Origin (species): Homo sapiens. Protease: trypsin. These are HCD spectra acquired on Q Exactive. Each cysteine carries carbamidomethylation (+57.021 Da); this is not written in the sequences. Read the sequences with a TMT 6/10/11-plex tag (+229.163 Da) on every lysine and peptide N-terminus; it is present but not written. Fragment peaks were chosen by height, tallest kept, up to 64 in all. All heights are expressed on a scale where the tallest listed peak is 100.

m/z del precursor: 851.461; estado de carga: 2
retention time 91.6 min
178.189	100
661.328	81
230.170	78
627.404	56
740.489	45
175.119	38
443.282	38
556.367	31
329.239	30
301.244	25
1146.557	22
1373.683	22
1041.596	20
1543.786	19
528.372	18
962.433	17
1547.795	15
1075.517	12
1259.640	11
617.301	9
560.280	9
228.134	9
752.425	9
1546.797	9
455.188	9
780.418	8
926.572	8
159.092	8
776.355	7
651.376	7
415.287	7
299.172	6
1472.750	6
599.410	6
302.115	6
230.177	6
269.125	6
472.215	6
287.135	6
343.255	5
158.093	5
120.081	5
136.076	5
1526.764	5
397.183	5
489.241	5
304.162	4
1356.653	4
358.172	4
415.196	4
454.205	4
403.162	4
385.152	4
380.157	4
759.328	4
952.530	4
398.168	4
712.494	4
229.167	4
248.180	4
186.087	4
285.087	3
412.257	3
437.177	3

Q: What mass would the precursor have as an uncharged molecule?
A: 1700.907 Da, calculated as (m/z − 1.00728) × 2.

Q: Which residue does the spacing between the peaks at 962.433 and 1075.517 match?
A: They sit 113.084 apart, and that matches leucine or isoleucine (L/I) (residue mass 113.084).

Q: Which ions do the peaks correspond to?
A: 175.119 [y1 +R], 304.162 [y2 +E], 489.241 [y4 +GQ], 560.280 [y5 +A], 661.328 [y6 +T], 776.355 [y7 +D], 962.433 [y8 +W], 1075.517 [y9 +I], 1146.557 [y10 +A], 1259.640 [y11 +L], 1373.683 [y12 +N], 329.239 [b1 +V], 443.282 [b2 +N], 556.367 [b3 +L], 627.404 [b4 +A], 740.489 [b5 +I], 926.572 [b6 +W], 1041.596 [b7 +D], 158.093 [y1-NH3], 287.135 [y2-NH3], 415.196 [y3-NH3], 472.215 [y4-NH3], 759.328 [y7-NH3], 1356.653 [y12-NH3], 301.244 [a1], 415.287 [a2], 528.372 [a3], 599.410 [a4], 712.494 [a5], 186.087 [GQ internal], 228.134 [NL internal], 299.172 [NLA internal], 302.115 [WD internal], 358.172 [TAGQ internal], 385.152 [WDT-H2O internal], 403.162 [WDT internal], 412.257 [NLAI internal], 159.092 [Imm-W], 230.170 [whole tag]

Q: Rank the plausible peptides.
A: VNLAIWDTAGQER (0.99)